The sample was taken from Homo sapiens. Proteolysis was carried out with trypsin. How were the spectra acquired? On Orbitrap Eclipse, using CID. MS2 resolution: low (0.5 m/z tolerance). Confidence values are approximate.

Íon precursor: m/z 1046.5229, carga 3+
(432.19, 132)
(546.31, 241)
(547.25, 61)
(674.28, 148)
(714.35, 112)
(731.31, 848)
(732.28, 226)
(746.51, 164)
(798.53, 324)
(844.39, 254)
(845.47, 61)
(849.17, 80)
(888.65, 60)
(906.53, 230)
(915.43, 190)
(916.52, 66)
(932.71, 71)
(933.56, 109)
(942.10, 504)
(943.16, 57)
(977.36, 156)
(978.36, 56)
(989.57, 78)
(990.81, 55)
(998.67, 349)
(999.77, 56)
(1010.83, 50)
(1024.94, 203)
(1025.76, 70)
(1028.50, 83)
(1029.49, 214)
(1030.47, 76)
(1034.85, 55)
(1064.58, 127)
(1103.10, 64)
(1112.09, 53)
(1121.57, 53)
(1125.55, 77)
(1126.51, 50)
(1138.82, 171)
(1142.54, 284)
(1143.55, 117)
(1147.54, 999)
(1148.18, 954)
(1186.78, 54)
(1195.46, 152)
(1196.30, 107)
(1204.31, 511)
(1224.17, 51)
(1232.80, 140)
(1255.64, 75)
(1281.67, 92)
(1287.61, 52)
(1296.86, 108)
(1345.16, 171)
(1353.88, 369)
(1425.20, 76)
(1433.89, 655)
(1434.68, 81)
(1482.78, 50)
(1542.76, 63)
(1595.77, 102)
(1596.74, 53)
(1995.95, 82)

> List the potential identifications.
(+304.21)-LQSLC(+57.02)ASGC(+57.02)SNITDAILNALGQNC(+57.02)PR (confidence 99%)

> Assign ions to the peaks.
432.19 is y(3) | 546.31 is b(2) or y(4) | 674.28 is y(5) | 714.35 is y(6)-NH3 | 731.31 is y(6) | 732.28 is y(6) M+1 | 746.51 is b(4) | 798.53 is b(12)^2 | 844.39 is y(7) | 845.47 is y(7) M+1 | 849.17 is b(13)^2 | 906.53 is b(5) | 915.43 is y(8) | 916.52 is y(8) M+1 | 942.10 is b(15)^2 | 989.57 is b(16)-H2O^2 | 998.67 is b(16)^2 | 1028.50 is y(19)-H2O^2 | 1029.49 is y(9) | 1030.47 is y(9) M+1 | 1064.58 is b(7) | 1103.10 is b(18)-H2O^2 | 1112.09 is b(18)^2 | 1121.57 is b(8) | 1125.55 is y(10)-NH3 | 1126.51 is y(10)-NH3 M+1 | 1138.82 is b(19)-H2O^2 | 1142.54 is y(10) | 1143.55 is y(10) M+1 | 1147.54 is b(19)^2 | 1204.31 is b(20)^2 | 1232.80 is b(21)^2 | 1255.64 is y(11) | 1281.67 is b(9) | 1296.86 is b(22)^2 or y(24)^2 | 1345.16 is b(23)-H2O^2 or b(23)-NH3^2 | 1353.88 is b(23)^2 | 1433.89 is b(24)^2 | 1482.78 is b(11) | 1542.76 is y(14) | 1595.77 is b(12) | 1596.74 is b(12) M+1 | 1995.95 is b(16)

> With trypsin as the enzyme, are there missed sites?
Count: 0.

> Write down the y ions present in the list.
y3, y5, y6, y7, y8, y9, y10, y11 and y14.

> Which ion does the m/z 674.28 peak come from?
mz=674.28; ion=y(5); description=the last 5 residues (QNCPR), charge 1+

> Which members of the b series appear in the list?
b4, b5, b7, b8, b9, b11, b12, b13, b15, b16, b18, b19, b20, b21, b23 and b24.